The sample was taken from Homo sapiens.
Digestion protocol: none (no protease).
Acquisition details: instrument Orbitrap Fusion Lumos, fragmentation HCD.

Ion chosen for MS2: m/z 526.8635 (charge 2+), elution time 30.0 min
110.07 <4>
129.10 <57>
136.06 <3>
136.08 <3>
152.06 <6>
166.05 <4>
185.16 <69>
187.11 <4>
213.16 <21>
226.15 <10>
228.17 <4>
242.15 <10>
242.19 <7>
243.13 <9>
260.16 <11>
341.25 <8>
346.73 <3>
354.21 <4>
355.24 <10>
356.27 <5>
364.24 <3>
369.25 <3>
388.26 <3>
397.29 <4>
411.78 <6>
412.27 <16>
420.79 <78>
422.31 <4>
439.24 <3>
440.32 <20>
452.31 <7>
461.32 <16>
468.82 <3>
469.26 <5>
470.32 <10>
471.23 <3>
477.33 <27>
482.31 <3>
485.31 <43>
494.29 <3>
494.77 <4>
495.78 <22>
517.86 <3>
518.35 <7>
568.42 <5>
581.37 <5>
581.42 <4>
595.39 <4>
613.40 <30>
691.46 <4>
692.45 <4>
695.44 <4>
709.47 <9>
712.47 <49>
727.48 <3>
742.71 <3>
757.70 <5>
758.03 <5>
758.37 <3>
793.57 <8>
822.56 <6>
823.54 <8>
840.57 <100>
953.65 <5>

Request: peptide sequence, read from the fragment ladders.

Converting the precursor at m/z 526.8635 (2+) to neutral mass gives 1051.712 Da.

y ions, from the C-terminus, starting at water plus a proton (19.018):
y2 260.16: +241.14 = maybe L/I + Q; order not shown
y3 388.26: +128.10 = K
y4 485.31: +97.05 = P
y5 613.40: +128.09 = K
y6 712.47: +99.07 = V
y7 840.57: +128.10 = K
y8 953.65: +113.08 = L/I
Remaining mass between the last y ion and MH+: 99.07 = V

b series, N-terminal end first, starting from the mass of a proton (1.007):
b2 213.16: +212.15 = maybe L/I + V; order not shown
b3 341.25: +128.09 = K
b4 440.32: +99.07 = V
b5 568.42: +128.10 = K
b7 793.57: +225.15 = maybe K + P; order not shown
Step from the final b ion to the whole peptide (MH+ - H2O): 241.14 = maybe L/I + Q; order not shown

Combined: VLKVKPK[241.14]. These steps give only the mass of each gap. L is written for L/I.

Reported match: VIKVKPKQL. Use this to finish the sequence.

QL weighs 241.143, for the gap of 241.14.
Total: 1051.712 Da calculated, 1051.712 Da from the precursor.

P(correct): 0.99
Fragment assignments: 185.16 -> a2, 213.16 -> b2, 226.15 -> int(KP), 228.17 -> int(KV), 242.15 -> y2-H2O, 242.19 -> int(IK), 243.13 -> y2-NH3, 260.16 -> y2, 341.25 -> b3, 354.21 -> int(PKQ), 356.27 -> int(KVK), 388.26 -> y3, 397.29 -> b7^2, 412.27 -> y7-NH3^2, 420.79 -> y7^2, 422.31 -> b4-H2O, 440.32 -> b4, 452.31 -> b8-H2O^2, 461.32 -> b8^2, 468.82 -> y8-NH3^2, 477.33 -> y8^2, 482.31 -> int(KPKQ), 485.31 -> y4, 517.86 -> precursor-H2O^2, 518.35 -> precursor-NH3^2, 568.42 -> b5, 613.40 -> y5, 695.44 -> y6-NH3, 712.47 -> y6, 793.57 -> b7, 823.54 -> y7-NH3, 840.57 -> y7, 953.65 -> y8